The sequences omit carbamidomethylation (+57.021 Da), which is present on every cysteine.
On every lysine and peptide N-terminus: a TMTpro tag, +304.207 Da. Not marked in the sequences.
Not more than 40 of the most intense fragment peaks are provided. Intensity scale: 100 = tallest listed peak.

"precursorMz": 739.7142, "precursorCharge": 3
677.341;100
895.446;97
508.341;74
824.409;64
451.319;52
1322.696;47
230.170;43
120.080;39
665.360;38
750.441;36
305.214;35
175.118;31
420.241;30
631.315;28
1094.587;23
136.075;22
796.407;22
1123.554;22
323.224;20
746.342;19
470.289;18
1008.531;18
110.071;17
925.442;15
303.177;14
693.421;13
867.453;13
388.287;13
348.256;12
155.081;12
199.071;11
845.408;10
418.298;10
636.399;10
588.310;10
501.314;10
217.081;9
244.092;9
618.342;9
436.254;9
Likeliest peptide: DQEFAIDTN[Deamidated]GAGGQGK [strong, 95%]
PTMs: deamidation on N9
Molecular formula: C82[13C]14H151N21[15N]4O34
Calculated monoisotopic mass: 2216.1206 Da
Intensity explained: 62%
Bonds covered: 11 of 15
Protein: Filamin-B (Flnb, Q80X90)
Location: 961-976
Taxon: Mus musculus
Peak assignments: {"451.319": "y1", "508.341": "y2", "636.399": "y3", "693.421": "y4", "750.441": "y5", "1322.696": "y11", "420.241": "b1", "677.341": "b3", "824.409": "b4", "895.446": "b5", "1008.531": "b6", "1123.554": "b7", "867.453": "a5", "199.071": "int. DT-H2O", "217.081": "int. DT", "244.092": "int. N[Deamidated]GA", "120.080": "imm(F)", "305.214": "tag ion"}

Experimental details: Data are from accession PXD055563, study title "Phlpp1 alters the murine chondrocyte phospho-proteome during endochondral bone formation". The sample was sourced from Mus musculus. Experimental condition: material: chondrocytes; extract: total protein (unenriched); fraction: 02. The digesting enzyme was trypsin. MS used: Orbitrap Fusion Lumos.